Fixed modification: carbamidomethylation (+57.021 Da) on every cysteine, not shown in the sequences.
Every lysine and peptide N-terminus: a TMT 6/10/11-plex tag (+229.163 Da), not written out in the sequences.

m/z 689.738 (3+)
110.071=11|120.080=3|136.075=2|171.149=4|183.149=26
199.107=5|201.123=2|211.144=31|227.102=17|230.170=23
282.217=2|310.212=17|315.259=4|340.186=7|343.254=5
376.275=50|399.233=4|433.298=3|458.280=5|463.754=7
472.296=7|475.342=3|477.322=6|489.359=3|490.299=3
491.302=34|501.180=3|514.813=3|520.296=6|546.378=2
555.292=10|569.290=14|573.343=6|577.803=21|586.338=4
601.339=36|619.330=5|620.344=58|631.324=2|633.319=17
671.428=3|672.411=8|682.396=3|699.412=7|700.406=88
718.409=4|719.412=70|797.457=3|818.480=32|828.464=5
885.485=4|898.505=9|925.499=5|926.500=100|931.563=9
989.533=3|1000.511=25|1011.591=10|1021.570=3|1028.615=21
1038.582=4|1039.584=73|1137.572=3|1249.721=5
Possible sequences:
- IEEVPELPLVVEDK (confidence 0.99)
PTMs: only the fixed ones
Formula: C89[13C]8H161N17[15N]2O29
Monoisotopic mass: 2066.1917 Da
Share of listed intensity explained: 79%
Bond coverage: 13 of 13
Source protein: Large ribosomal subunit protein uL4 (RPL4, A0ABI7XSW3)
Protein's organism: Felis catus
Order taken from the database: none
Fragment matches:
- 376.275: y(1)
- 491.302: y(2)
- 620.344: y(3)
- 719.412: y(4)
- 818.480: y(5)
- 931.563: y(6)
- 1028.615: y(7)
- 514.813: y(7)++
- 343.254: b(1)
- 472.296: b(2)
- 601.339: b(3)
- 700.406: b(4)
- 797.457: b(5)
- 926.500: b(6)
- 1039.584: b(7)
- 1249.721: b(9)
- 1011.591: y(7)-NH3
- 682.396: b(4)-H2O
- 1021.570: b(7)-H2O
- 315.259: a(1)
- 573.343: a(3)
- 672.411: a(4)
- 898.505: a(6)
- 183.149: internal LP-CO
- 199.107: internal PE-CO
- 211.144: internal LP
- 227.102: internal PE
- 310.212: internal PLV
- 340.186: internal PEL
- 230.170: tag ion

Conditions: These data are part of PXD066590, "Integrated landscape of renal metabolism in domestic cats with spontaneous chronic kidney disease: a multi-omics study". organism=Felis catus. The sample: material: kidney cortex. Digestion was done with trypsin. These spectra were measured on Orbitrap Fusion Lumos.